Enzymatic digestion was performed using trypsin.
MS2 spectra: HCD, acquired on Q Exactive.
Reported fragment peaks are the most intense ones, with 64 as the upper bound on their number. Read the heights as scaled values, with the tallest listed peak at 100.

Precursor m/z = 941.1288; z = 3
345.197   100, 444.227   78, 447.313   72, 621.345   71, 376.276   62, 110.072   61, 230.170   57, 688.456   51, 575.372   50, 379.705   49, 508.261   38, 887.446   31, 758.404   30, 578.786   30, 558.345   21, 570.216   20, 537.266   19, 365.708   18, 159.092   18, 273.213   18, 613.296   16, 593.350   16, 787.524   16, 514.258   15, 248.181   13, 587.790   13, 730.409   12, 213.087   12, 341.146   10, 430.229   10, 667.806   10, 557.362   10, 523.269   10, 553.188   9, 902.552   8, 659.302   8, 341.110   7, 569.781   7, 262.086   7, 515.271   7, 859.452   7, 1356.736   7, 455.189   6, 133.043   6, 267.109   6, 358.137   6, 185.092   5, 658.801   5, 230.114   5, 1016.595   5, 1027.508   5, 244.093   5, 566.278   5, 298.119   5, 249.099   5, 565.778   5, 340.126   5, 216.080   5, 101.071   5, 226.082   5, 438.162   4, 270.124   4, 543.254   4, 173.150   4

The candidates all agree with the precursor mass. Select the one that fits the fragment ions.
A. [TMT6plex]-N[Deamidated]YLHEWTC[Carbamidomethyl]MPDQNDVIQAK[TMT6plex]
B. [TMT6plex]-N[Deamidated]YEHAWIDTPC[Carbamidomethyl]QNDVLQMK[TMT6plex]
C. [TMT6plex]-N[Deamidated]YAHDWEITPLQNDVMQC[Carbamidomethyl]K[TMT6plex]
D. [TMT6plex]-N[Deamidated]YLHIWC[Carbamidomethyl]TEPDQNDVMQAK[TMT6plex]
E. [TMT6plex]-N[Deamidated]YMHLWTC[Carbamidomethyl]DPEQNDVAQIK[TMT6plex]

Answer: A
The b and y ions that match come to 18 for A, 3 for B, 3 for C, 8 for D and 7 for E.

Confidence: 0.99
Ions assigned: b(1) 345.20 | b(5)²⁺ 444.23 | y(2) 447.31 | b(3) 621.35 | y(1) 376.28 | immonium H 110.07 | tag ion 230.17 | y(4) 688.46 | y(3) 575.37 | b(4)²⁺ 379.71 | b(2) 508.26 | b(5) 887.45 | b(4) 758.40 | b(7)-H2O²⁺ 578.79 | y(3)-NH3 558.35 | int(PDQND) 570.22 | b(6)²⁺ 537.27 | immonium W 159.09 | a(3) 593.35 | y(5) 787.52 | b(7)²⁺ 587.79 | a(4) 730.41 | int(PD) 213.09 | int(PDQ) 341.15 | b(8)²⁺ 667.81 | y(3)-H2O 557.36 | y(6) 902.55 | b(8)-H2O²⁺+i 659.30 | int(TC[Carbamidomethyl]) 262.09 | a(5) 859.45 | y(10) 1356.74 | int(PDQN) 455.19 | immonium C(cam) 133.04 | int(HE) 267.11 | int(DQN) 358.14 | int(PD-CO) 185.09 | b(8)-H2O²⁺ 658.80 | y(7) 1016.60 | int(DQ) 244.09 | int(HE-H2O) 249.10 | immonium Q 101.07 | int(YLHE) 543.25